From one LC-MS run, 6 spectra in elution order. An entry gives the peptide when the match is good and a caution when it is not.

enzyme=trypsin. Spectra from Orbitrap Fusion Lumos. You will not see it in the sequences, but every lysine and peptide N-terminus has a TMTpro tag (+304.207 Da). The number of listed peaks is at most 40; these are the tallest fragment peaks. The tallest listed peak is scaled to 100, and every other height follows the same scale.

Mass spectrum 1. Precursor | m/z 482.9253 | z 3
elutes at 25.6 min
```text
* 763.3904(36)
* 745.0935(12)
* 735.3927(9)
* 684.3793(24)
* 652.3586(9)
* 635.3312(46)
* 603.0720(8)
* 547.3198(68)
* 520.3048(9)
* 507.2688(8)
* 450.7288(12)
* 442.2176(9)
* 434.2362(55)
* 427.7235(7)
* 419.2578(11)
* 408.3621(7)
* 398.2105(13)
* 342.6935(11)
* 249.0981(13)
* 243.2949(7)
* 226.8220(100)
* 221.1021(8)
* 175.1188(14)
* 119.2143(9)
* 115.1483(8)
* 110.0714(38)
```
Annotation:
ion	m/z
y1	175.1188
y4	434.2362
y5	547.3198
y6	684.3793
y6++	342.6935
b1	419.2578
b2	520.3048
b3	635.3312
b4	763.3904
b5++	450.7288
b6++	507.2688
y7-NH3++	398.2105
b5-NH3++	442.2176
a4	735.3927
imm H	110.0714
Ranked matches:
  NTDQHLATSR	confident
Modified residues: only the fixed ones; Molecular formula: C53[13C]7H100N18[15N]2O21; Theoretical neutral mass: 1445.7547 Da; Intensity explained: 66%; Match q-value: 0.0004

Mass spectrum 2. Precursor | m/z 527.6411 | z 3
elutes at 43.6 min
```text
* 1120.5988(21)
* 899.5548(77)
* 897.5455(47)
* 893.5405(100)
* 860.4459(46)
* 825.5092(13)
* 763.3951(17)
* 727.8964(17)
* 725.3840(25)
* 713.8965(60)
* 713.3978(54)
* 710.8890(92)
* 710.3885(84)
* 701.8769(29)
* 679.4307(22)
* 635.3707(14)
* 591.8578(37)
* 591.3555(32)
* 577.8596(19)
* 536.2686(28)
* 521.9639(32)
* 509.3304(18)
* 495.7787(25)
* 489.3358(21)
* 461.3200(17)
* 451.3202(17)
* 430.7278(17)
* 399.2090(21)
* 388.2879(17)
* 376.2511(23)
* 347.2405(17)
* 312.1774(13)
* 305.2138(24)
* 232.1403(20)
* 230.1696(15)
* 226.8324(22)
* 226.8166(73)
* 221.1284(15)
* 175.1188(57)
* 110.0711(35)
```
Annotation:
ion	m/z
y1	175.1188
y2	312.1774
y3	399.2090
y4	536.2686
y6	763.3951
y7	860.4459
y7++	430.7278
y9	1120.5988
b1	461.3200
b7++	591.8578
b8++	635.3707
b2-NH3	591.3555
p-NH3+++	521.9639
imm H	110.0711
whole tag	305.2138
Ranked matches:
  RFLPNLHSHR	confident
Modified residues: only the fixed ones; Molecular formula: C65[13C]7H114N22[15N]2O16; Theoretical neutral mass: 1579.9020 Da; Intensity explained: 31%; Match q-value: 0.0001

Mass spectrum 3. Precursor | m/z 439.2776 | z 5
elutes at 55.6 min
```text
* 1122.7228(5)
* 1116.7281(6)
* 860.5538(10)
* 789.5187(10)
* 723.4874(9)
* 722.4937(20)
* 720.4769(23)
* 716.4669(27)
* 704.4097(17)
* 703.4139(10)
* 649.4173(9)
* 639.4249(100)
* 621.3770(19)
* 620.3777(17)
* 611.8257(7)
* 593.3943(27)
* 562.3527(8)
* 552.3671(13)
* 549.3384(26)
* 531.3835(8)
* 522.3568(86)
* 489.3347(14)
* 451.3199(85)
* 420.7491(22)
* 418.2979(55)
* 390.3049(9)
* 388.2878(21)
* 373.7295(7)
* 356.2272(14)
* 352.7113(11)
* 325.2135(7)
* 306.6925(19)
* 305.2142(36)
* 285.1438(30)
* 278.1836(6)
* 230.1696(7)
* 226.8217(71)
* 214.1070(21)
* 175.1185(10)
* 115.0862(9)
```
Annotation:
ion	m/z
y1	451.3199
y2	552.3671
y3	649.4173
y3++	325.2135
b2++	278.1836
b3++	306.6925
b4++	356.2272
b5++	420.7491
whole tag	305.2142
Ranked matches:
  HLGVEASLKPTK	confident
Modified residues: only the fixed ones; Molecular formula: C81[13C]21H173N19[15N]6O26; Theoretical neutral mass: 2191.3510 Da; Intensity explained: 23%; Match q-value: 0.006

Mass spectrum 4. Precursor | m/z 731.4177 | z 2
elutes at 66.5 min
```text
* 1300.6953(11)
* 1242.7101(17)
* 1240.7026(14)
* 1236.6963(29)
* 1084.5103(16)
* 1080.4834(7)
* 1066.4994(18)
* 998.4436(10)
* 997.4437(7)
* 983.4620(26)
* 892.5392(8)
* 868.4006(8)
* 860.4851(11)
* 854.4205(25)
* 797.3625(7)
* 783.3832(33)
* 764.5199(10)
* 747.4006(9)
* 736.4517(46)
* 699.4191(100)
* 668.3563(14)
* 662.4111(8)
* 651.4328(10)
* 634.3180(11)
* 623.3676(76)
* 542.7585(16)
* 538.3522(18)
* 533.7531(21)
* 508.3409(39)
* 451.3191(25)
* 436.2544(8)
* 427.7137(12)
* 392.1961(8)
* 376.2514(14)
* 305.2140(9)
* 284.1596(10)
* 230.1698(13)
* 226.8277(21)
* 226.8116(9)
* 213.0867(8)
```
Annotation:
ion	m/z
y1	451.3191
y2	538.3522
y3	651.4328
y4	764.5199
b1	436.2544
b3-CH4SO	634.3180
b4-CH4SO	747.4006
b5-CH4SO	860.4851
p-CH4SO++	699.4191
whole tag	305.2140
Ranked matches:
  MM[Oxidation]DLISK	likely
  M[Oxidation]MDLISK	unlikely
Positional isomers that this scan does not fully resolve.

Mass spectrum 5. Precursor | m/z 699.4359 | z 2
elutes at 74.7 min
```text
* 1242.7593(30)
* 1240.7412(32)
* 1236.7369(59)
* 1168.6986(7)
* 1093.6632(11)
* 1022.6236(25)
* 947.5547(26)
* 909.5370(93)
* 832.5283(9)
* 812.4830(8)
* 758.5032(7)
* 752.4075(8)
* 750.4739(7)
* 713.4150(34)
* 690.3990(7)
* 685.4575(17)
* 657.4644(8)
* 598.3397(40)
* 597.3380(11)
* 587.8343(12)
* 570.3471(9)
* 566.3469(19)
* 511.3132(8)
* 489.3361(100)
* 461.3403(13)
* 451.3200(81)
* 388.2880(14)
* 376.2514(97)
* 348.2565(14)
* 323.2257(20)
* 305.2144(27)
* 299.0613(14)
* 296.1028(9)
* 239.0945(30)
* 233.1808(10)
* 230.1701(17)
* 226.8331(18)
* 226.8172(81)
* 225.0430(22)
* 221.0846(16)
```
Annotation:
ion	m/z
y1	451.3200
y2	566.3469
y3	713.4150
y4	812.4830
y5	909.5370
y6	1022.6236
b1	376.2514
b2	489.3361
b4	685.4575
b5	832.5283
b6	947.5547
a1	348.2565
a2	461.3403
a4	657.4644
whole tag	305.2144
Ranked matches:
  ALPVFDK	confident
Modified residues: only the fixed ones; Molecular formula: C54[13C]14H110N10[15N]4O16; Theoretical neutral mass: 1396.8575 Da; Intensity explained: 53%; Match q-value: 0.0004

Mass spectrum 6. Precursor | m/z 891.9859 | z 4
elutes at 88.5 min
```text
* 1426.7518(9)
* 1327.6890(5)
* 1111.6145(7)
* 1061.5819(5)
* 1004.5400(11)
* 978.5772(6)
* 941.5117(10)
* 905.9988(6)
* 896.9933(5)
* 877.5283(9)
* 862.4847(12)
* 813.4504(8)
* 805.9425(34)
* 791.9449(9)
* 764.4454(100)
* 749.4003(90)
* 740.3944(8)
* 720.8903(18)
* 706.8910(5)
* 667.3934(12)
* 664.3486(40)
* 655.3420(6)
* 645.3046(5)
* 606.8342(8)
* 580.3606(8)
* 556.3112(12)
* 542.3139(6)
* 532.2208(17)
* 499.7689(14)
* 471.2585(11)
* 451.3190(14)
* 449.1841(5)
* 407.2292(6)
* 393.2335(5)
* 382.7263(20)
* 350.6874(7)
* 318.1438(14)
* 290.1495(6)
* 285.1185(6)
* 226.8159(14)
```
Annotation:
ion	m/z
y1	451.3190
y2	580.3606
y3	667.3934
y4	764.4454
y4++	382.7263
y5	877.5283
y6	978.5772
y10	1426.7518
b4++	350.6874
b5	813.4504
b5++	407.2292
b6	941.5117
b6++	471.2585
b7++	499.7689
b8	1111.6145
b8++	556.3112
b9++	606.8342
b10	1327.6890
b10++	664.3486
b11++	720.8903
b12++	749.4003
b13++	805.9425
b14++	862.4847
b15++	905.9988
b10-H2O++	655.3420
b12-H2O++	740.3944
b15-H2O++	896.9933
b17-H2O++	1004.5400
b18-NH3++	1061.5819
PGY internal	318.1438
PGYM internal	449.1841
Ranked matches:
  GHSNIQGLTDLGLLSQSLPGYMTLPSEK	confident
Modified residues: only the fixed ones; Molecular formula: C145[13C]14H260N36[15N]4O49S; Theoretical neutral mass: 3563.9155 Da; Intensity explained: 88%; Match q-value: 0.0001